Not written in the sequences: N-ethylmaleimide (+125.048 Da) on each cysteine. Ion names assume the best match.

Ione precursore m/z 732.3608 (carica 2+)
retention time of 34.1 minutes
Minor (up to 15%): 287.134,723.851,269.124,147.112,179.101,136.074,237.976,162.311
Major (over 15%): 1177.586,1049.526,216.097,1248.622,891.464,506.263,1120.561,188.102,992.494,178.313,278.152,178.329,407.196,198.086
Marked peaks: 147.112 is y1; 188.102 is a2; 198.086 is b2-H2O; 216.097 is b2; 269.124 is b3-H2O; 278.152 is y2; 287.134 is b3; 407.196 is y3; 506.263 is y4; 723.851 is parent-NH3(2+); 891.464 is y8; 992.494 is y9; 1049.526 is y10; 1120.561 is y11; 1177.586 is y12; 1248.622 is y13
Proposed peptide: NTAGAGTSQAVVEMK, very high
Mods: none | Precursor error: -1.1 ppm | Cleavages seen: 10 of 14 | Neutral mass: 1462.707 Da

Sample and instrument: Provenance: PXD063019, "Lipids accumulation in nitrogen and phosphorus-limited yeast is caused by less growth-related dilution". Species listed for the study: Yarrowia lipolytica and Rhodotorula toruloides. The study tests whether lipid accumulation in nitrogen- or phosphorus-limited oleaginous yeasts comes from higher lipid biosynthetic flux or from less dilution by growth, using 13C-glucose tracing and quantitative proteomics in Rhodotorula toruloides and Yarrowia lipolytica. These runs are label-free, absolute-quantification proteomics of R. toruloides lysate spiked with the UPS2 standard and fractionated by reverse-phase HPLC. Experimental condition: strain: IFO0880; material: cells; method: label-free data-dependent acquisition, Orbitrap Fusion Lumos. Digestion protease: trypsin. The technique used to fragment the peptides was HCD.